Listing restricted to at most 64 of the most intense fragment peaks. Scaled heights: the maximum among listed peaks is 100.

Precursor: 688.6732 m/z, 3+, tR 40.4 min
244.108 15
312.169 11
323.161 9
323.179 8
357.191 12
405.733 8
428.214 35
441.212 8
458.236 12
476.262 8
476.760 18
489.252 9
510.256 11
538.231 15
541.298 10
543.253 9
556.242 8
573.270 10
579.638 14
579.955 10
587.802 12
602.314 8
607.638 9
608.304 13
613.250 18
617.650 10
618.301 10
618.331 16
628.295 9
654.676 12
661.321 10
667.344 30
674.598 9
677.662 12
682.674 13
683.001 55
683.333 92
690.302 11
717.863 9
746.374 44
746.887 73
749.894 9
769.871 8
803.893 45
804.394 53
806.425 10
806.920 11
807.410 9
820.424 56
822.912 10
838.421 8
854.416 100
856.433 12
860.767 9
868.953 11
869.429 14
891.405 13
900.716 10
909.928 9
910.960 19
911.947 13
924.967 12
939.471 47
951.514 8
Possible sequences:
1) WGITDGLM(+15.99)TTVHSTTATQK - 0.90
Modifications: oxidation on M8
Molecular formula: C88H142N24O31S
Calculated monoisotopic mass: 2062.9994 Da
Matched intensity: 51%
Bonds covered: 8 of 18
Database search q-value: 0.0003
Protein match: Glyceraldehyde-3-phosphate dehydrogenase (gap, A0A076J4V9)
Location: 168-186
Neutral mass: 2062.998 Da
Interpreted peaks:
y16(2+)	854.416
prec-NH3(3+)+i	683.333
prec-NH3(3+)	683.001
y15(2+)+i	804.394
y18(2+)	939.471
y15(2+)	803.893
y14(2+)	746.374
y8-H2O(2+)	428.214
prec-CH4SO(3+)	667.344
y17(2+)	910.960
b2	244.108
prec-H2O(3+)	682.674
b4	458.236
y11(2+)	587.802
b3	357.191
y12(2+)	661.321
b5	573.270
y13(2+)	717.863
y17(3+)	607.638

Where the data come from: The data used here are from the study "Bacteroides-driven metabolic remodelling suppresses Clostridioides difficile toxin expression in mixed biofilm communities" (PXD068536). The sample was obtained from Phocaeicola dorei CL02T00C15. The sample: strain: CL02T00C15; medium: SAB+ broth. Proteins were subjected to digestion with trypsin. The data come from timsTOF Pro.